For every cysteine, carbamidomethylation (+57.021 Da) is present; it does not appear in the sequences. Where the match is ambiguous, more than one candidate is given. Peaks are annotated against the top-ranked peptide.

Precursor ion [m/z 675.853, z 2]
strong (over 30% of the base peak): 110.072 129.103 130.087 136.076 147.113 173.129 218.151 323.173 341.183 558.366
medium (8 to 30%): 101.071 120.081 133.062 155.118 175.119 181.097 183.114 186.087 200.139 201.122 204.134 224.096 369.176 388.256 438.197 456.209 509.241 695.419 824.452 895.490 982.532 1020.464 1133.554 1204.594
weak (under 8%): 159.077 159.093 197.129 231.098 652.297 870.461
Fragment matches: 147.113 y1 +K; 218.151 y2 +A; 388.256 y4 +GL; 558.366 y6 +GL; 695.419 y7 +H; 824.452 y8 +E; 895.490 y9 +A; 982.532 y10 +S; 369.176 b4; 456.209 b5 +S; 1020.464 b11; 1133.554 b12 +L; 1204.594 b13 +A; 129.103 y1-H2O; 130.087 y1-NH3; 200.139 y2-H2O; 201.122 y2-NH3; 438.197 b5-H2O; 509.241 b6-H2O; 341.183 a4; 159.077 internal SA; 101.071 Imm-Q; 110.072 Imm-H
Best hit: (pyro)-QGSISAEHGLGLAK
Confidence in the match: high
Runners-up: none
Monoisotopic mass: 1349.6939 Da
Explained intensity: 70%
Bond coverage: 9 of 13
Protein: D-lactate dehydrogenase (cytochrome) (SMACR_02202, A0A8S8ZRL6)
Residues whose order the peaks leave open: Q1-I4, G9-L10

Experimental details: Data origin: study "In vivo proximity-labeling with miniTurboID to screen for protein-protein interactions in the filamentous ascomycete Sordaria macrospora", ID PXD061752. Material from Sordaria macrospora was analysed. The enzyme used for digestion was trypsin. The peptides were measured on Q Exactive HF. Fragment peaks have been charge-reduced to 1+ wherever their charge could be determined.